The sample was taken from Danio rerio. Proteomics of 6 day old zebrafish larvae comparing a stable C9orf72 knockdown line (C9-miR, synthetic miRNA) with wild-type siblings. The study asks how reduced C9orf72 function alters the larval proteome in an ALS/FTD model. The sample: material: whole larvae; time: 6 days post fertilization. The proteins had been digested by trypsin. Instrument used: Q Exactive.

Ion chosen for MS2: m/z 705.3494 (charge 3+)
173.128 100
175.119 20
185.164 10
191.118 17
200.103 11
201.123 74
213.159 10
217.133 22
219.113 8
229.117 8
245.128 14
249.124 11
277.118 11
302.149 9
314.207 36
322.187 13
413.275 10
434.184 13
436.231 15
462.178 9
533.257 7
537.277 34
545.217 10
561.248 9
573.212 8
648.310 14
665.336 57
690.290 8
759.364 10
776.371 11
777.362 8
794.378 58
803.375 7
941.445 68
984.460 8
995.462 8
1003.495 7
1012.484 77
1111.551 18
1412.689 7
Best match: SIIVEC[Carbamidomethyl]GPFVAFEQTNFR [99%]
Chemical formula: C96H144N24O28S
Calculated monoisotopic mass: 2113.0303 Da
Explained intensity: 90%
Cleavages seen: 14 of 17
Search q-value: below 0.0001
From protein: Beta-crystallin B1 (crybb1, Q6DGZ8)
Species: Danio rerio
Ions assigned:
173.128 100 a2+
175.119 20 y1+
185.164 10 internal-IV-CO
191.118 17 internal-AF-CO
200.103 11 ?
201.123 74 b2+
213.159 10 internal-IV
217.133 22 internal-PF-CO
219.113 8 internal-AF
229.117 8 internal-VE
245.128 14 internal-PF
249.124 11 internal-FE-CO
277.118 11 internal-FE
302.149 9 internal-GPF
314.207 36 b3+
322.187 13 y2+
413.275 10 b4+
434.184 13 ?
436.231 15 y3+
462.178 9 internal-C[Carbamidomethyl]GPF
533.257 7 ?
537.277 34 y4+
545.217 10 ?
561.248 9 ?
573.212 8 ?
648.310 14 y5-NH3+
665.336 57 y5+
690.290 8 ?
759.364 10 b7+
776.371 11 y6-H2O+
777.362 8 ?
794.378 58 y6+
803.375 7 ?
941.445 68 y7+
984.460 8 ?
995.462 8 y8-NH3+
1003.495 7 b9+
1012.484 77 y8+
1111.551 18 y9+
1412.689 7 y12+